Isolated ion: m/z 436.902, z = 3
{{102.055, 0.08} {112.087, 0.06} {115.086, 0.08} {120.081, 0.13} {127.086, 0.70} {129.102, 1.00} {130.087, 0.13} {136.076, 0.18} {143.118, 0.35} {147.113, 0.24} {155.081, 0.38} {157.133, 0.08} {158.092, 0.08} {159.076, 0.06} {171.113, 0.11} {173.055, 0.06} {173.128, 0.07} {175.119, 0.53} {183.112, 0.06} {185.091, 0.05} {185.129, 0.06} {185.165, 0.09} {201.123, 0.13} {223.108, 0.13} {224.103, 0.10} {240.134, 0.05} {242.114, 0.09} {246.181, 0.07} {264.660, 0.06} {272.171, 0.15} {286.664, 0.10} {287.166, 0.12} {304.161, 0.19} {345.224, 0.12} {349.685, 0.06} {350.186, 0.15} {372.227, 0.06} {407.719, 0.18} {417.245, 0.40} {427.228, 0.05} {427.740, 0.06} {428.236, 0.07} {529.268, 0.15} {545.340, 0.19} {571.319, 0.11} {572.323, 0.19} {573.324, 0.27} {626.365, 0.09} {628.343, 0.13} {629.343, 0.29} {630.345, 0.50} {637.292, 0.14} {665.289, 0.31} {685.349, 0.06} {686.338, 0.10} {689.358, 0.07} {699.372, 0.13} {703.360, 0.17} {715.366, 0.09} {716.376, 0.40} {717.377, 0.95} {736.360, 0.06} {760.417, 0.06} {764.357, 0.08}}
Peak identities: 175.119: y1, 417.245: y3, 665.289: b5, 304.161: y2, 545.340: y4, 136.076: immonium Y, 637.292: a5, 223.108: a2, 102.055: immonium E, 764.357: b6, 158.092: y1-NH3, 264.660: y4-NH3++, 112.087: immonium R-NH3, 736.360: a6
Candidate sequences:
  SYREQ[+0.9840]VKIER (prob. 0.95)
Elemental formula: C56H93N17O19; Calculated mass: 1307.6834 Da; Intensity explained: 22%; Backbone bonds with an ion: 5 of 9; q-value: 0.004; Observed mass: 1307.684 Da

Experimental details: Palaeoproteomic analysis of archaeological human dental calculus from a long-used mountain cemetery, spanning about 3000 BCE to 1400 CE. It traces dairy consumption, including the milk species, over time alongside isotope evidence for millet consumption. Each run is calculus from one individual, with one individual injected twice. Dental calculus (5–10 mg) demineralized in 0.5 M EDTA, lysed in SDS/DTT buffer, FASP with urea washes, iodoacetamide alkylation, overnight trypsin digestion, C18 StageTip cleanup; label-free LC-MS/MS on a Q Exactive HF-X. Recorded for this sample: organism: Homo sapiens; material: dental calculus; extract: EDTA demineralization, FASP tryptic digest. The protease here was trypsin.